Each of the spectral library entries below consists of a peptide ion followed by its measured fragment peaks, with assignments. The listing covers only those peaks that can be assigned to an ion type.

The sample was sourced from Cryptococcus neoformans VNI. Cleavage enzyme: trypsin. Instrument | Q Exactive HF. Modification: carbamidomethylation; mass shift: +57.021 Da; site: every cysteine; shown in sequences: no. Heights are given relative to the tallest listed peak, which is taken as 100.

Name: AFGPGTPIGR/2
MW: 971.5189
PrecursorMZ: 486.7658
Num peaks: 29
70.066 30 immonium P
74.061 7 immonium T
86.097 100 immonium L/I
120.081 45 immonium F
127.087 11 internal-GP-CO
143.118 4 internal-IG-CO
155.081 16 internal-GP
171.113 4 internal-IG
175.119 7 y1
191.118 95 a2
212.103 5 internal-GPG
219.113 43 b2
232.140 7 y2
256.129 4 internal-PGT
263.160 5 y5-H2O++
276.134 20 b3
313.150 24 internal-GPGT
340.198 12 y7-H2O++
349.202 48 y7++
368.708 27 y8-H2O++
377.713 35 y8++
442.276 82 y4
451.247 4 y9++
477.761 7 prec-H2O++
513.246 6 b6-H2O
543.323 9 y5
600.345 18 y6
697.399 15 y7
754.419 36 y8
Confidence: 0.99

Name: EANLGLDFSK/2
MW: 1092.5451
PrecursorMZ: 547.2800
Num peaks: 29
84.045 7 immonium E-H2O
84.081 5 immonium K-NH3
86.097 100 immonium L/I
87.056 8 immonium N
88.040 3 immonium D
102.055 11 a1
120.081 23 immonium F
129.102 15 y1-H2O
130.086 3 y1-NH3
143.118 10 internal-LG-CO
147.112 9 y1
171.112 6 internal-LG
173.092 15 a2
183.076 16 b2-H2O
200.139 8 internal-NL-CO
201.087 11 b2
201.123 13 internal-LD-CO
228.134 5 internal-NL
229.118 3 internal-LD
234.144 10 y2
297.119 45 b3-H2O
315.129 16 b3
381.212 10 y3
410.202 7 b4-H2O
467.224 6 b5-H2O
496.239 14 y4
609.324 8 y5
666.344 42 y6
779.427 4 y7
Confidence: 0.99

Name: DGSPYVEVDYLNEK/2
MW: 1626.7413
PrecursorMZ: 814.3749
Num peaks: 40
60.045 16 immonium S
70.066 88 immonium P
72.081 28 immonium V
84.045 12 immonium E-H2O
84.081 9 immonium K-NH3
86.097 56 immonium L/I
129.102 26 y1-H2O
136.076 19 immonium Y
147.113 32 y1
173.055 29 b2
232.093 25 a3
233.128 73 internal-PY-CO
242.077 12 b3-H2O
258.145 23 y2-H2O
260.088 48 b3
261.123 100 internal-PY
276.156 12 y2
330.146 14 internal-SPY-H2O
339.130 18 b4-H2O
348.154 10 internal-SPY
357.141 19 b4
360.192 50 internal-PYV
373.172 7 y3-NH3
390.199 55 y3
489.235 25 internal-PYVE
492.209 9 a5
502.193 14 b5-H2O
503.282 19 y4
520.202 36 b5
588.303 11 internal-PYVEV
591.276 11 a6
601.262 18 b6-H2O
619.271 34 b6
666.344 26 y5
684.837 98 y11++
748.316 8 b7
781.373 26 y6
880.441 9 y7
1009.483 7 y8
1010.488 8 y8 M+1
Confidence: 0.99

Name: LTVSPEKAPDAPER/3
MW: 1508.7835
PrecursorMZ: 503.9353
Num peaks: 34
60.045 3 immonium S
70.066 45 immonium P
72.082 54 immonium V
74.061 10 immonium T
84.045 3 immonium E-H2O
84.081 4 immonium K-NH3
86.097 100 immonium L/I
141.102 31 internal-AP-CO
159.113 6 internal-VS-CO
169.097 27 internal-AP
173.129 9 internal-TV-CO
175.119 7 y1
187.108 11 internal-VS
187.144 47 a2
197.129 26 b2-H2O
200.140 5 internal-KA
201.123 7 internal-TV
215.139 50 b2
227.103 6 internal-PE
296.197 19 b3-H2O
342.670 10 y6++
355.198 10 internal-PEK
401.214 7 y3
401.241 4 b4
426.236 7 internal-PEKA
442.232 8 y8++
472.252 19 y4
555.284 30 y10++
587.279 4 y5
598.800 24 y11++
648.335 18 y12++
684.333 15 y6
698.855 6 y13++
755.369 5 y7
Confidence: 0.99